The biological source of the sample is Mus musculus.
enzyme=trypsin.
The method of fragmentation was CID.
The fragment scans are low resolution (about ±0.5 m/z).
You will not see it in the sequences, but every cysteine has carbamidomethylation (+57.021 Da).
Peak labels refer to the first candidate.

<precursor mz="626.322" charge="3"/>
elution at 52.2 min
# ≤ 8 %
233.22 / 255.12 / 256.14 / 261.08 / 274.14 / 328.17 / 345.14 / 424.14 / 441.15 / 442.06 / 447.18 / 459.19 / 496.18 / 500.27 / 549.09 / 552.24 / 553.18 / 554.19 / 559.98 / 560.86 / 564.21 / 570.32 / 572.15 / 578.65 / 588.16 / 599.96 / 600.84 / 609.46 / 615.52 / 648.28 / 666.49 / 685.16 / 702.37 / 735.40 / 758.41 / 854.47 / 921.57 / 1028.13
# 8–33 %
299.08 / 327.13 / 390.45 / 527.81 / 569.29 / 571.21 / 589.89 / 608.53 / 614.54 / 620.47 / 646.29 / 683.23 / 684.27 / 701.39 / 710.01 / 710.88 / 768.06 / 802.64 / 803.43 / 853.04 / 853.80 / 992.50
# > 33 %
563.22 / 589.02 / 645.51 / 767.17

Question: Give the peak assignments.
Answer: 390.45 = y6++ | 589.02 = y10++ | 645.51 = y11++ | 710.01 = y12++ | 767.17 = y13++ | 802.64 = y14++ | 853.04 = y15++ | 569.29 = y15+++ | 274.14 = b3 | 345.14 = b4 | 459.19 = b5 | 588.16 = b6 | 701.39 = b7 | 758.41 = b8 | 563.22 = y15-H2O+++ | 256.14 = b3-H2O | 327.13 = b4-H2O | 441.15 = b5-H2O | 571.21 = b6-NH3 | 684.27 = b7-NH3 | 620.47 = parent-H2O+++ | 572.15 = b6-NH3 isotope | 685.16 = b7-NH3 isotope | 702.37 = b7 isotope

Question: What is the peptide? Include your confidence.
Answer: GDTANEIGQVLHFENVK[Label:13C(6)]
ID confidence: confident
Runners-up: none close

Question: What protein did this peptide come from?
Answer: Serpin B5 (Serpinb5, P70124), residues 48 to 64.

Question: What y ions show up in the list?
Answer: y6, y10, y11, y12, y13, y14 and y15.

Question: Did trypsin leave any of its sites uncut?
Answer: It has none.

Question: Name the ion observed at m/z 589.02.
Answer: The identity of the m/z 589.02 peak is y10++: the last 10 residues (GQVLHFENVK), charge 2+.